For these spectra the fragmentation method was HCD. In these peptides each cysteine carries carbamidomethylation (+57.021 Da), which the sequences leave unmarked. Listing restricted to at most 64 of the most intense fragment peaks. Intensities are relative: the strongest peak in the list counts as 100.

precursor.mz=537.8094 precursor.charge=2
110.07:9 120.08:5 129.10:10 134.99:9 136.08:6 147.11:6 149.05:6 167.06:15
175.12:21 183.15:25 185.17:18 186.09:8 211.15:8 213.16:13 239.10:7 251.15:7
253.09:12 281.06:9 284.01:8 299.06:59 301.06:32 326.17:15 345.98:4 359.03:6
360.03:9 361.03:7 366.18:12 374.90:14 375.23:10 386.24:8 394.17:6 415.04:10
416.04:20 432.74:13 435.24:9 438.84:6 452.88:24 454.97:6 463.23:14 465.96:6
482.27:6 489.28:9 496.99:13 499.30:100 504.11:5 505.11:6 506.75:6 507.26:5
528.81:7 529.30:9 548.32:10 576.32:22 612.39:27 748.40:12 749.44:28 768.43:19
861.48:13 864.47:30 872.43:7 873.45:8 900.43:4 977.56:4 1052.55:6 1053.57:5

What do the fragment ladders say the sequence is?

The precursor's neutral mass is 1073.604 Da, given m/z 537.8094 and charge 2+.

y series from the C-terminal end, starting value H2O + H+ (19.018):
y1 175.12: +156.10 = R
y? 499.30: +324.18 = a gap that this step does not resolve
y? 612.39: +113.09 = L/I
y? 749.44: +137.05 = H
y? 864.47: +115.03 = D
y? 977.56: +113.09 = L/I
Interval from the last y ion to the full peptide (MH+): 97.05 = P

Reading from the N-terminal end, the b series starts at a proton (1.007):
b2 211.15: +210.14 = a gap, perhaps L/I + P
b3 326.17: +115.02 = D
b4 463.23: +137.06 = H
b5 576.32: +113.09 = L/I

These singly charged ions give only part of the sequence: PLDHL(324.18 Da)R. L stands for leucine or isoleucine, which have the same mass.

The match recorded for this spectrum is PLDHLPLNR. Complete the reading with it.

PLN weighs 324.180, for the gap of 324.18.
Peptide mass: 1073.598 Da (calculated).

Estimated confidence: 99%
Interpreted peaks:
mz,ion
110.07,Imm-H
175.12,y1
183.15,a2
211.15,b2
251.15,int HL
253.09,int DH
326.17,b3
366.18,int LDH
375.23,y6^2
432.74,y7^2
435.24,a4
463.23,b4
482.27,y4-NH3
489.28,y8^2
499.30,y4
548.32,a5
576.32,b5
612.39,y5
749.44,y6
864.47,y7
977.56,y8